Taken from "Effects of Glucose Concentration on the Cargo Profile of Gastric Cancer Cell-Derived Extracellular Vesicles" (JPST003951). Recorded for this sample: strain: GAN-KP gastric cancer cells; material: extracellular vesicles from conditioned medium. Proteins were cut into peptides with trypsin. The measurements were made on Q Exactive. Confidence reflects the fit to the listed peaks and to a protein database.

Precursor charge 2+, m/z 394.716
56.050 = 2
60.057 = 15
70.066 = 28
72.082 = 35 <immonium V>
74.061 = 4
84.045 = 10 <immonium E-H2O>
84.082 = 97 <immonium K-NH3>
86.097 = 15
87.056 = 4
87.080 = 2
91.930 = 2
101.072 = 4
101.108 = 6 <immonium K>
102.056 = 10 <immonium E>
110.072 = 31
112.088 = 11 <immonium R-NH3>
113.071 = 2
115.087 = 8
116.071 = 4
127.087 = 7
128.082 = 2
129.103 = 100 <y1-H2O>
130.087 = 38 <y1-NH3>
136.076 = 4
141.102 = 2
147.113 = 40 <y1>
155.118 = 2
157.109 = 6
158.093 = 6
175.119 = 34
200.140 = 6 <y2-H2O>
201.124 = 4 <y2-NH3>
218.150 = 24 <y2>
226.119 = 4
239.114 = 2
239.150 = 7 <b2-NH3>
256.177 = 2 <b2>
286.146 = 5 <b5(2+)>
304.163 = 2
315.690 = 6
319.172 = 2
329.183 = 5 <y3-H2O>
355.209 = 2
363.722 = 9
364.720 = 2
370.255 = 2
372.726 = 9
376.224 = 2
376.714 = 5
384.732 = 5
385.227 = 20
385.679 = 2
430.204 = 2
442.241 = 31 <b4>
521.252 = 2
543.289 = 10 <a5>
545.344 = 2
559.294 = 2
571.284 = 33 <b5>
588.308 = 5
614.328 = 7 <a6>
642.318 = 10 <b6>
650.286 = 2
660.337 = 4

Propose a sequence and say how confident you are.
VRADEAK (90%)